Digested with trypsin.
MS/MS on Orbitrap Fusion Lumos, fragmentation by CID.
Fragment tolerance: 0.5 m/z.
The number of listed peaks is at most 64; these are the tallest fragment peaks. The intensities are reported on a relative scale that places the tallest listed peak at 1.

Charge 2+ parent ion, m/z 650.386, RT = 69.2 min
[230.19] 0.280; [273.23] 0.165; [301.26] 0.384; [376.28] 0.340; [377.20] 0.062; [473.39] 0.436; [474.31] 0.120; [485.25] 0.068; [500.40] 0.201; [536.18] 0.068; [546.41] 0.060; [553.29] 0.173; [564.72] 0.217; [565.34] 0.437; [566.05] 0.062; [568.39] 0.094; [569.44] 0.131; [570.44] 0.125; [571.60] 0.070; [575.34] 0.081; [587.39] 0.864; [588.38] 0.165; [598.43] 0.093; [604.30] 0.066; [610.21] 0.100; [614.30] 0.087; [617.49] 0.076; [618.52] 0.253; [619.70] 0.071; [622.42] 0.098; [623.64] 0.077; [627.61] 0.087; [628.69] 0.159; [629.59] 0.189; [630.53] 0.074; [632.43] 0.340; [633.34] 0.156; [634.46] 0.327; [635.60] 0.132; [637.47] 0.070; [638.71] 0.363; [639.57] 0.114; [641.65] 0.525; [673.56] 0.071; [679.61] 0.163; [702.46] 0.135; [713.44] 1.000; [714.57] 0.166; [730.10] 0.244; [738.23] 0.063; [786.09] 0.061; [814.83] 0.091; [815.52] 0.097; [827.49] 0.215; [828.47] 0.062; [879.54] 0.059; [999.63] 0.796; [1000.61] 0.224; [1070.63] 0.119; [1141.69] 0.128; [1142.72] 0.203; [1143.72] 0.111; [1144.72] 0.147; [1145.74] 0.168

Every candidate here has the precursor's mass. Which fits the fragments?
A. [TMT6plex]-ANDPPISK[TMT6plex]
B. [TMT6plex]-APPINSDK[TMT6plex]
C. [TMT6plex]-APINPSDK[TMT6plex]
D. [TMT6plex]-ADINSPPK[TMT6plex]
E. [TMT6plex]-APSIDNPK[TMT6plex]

Option E: [TMT6plex]-APSIDNPK[TMT6plex]. The b and y ion matches total 6 for A, 4 for B, 4 for C, 8 for D and 12 for E.

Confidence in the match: firm, 99%
Assigned peaks:
m/z 376.28: y1
m/z 473.39: y2
m/z 587.39: y3
m/z 702.46: y4
m/z 815.52: y5
m/z 999.63: y7
m/z 500.40: y7(2+)
m/z 301.26: b1
m/z 485.25: b3
m/z 598.43: b4
m/z 713.44: b5
m/z 827.49: b6
m/z 569.44: y3-18
m/z 273.23: a1
m/z 641.65: precursor-18(2+)
m/z 377.20: y1 iso1
m/z 474.31: y2 iso1
m/z 588.38: y3 iso1
m/z 714.57: b5 iso1
m/z 828.47: b6 iso1
m/z 1000.61: y7 iso1